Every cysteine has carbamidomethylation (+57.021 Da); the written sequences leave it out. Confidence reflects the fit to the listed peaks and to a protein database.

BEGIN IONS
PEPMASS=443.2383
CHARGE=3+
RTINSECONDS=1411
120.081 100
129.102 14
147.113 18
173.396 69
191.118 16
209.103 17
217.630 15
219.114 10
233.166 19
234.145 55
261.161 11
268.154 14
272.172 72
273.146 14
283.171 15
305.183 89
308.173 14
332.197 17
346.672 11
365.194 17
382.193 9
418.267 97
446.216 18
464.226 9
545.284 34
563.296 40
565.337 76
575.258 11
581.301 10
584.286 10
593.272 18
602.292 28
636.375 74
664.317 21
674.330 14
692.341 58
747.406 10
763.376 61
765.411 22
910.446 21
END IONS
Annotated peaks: y1 at 147.11; y2 at 234.15; y3 at 305.18; y4 at 418.27; y5 at 565.34; y5^2+ at 283.17; y6 at 636.38; y7 at 765.41; b3 at 308.17; b4 at 365.19; b6 at 563.30; b7 at 692.34; b7^2+ at 346.67; b8 at 763.38; b8^2+ at 382.19; b9 at 910.45; y1-18 at 129.10; y7-18 at 747.41; b6-18 at 545.28; b6-18^2+ at 273.15; b7-18 at 674.33; AF-28 internal at 191.12; AH internal at 209.10; AF internal at 219.11; FL-28 internal at 233.17; FL internal at 261.16; AFL internal at 332.20; Imm-F at 120.08
Interpretation: VAHGPTQ[+0.9840]AFLASK [near certain]
PTMs: deamidation on Q7
Molecular formula: C60H94N16O18
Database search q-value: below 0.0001
Species: Ferrimicrobium acidiphilum
Neutral mass: 1326.693 Da

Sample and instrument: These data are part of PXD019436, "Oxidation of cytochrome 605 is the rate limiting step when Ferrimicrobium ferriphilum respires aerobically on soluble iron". Taxonomy: Ferrimicrobium acidiphilum DSM 19497. Sample details: run type: fraction series; strain: DSM 19497; material: cells; fraction: basic reverse phase fraction 09. Cleaved with trypsin. Precursors were fragmented using HCD; instrument: Orbitrap Fusion.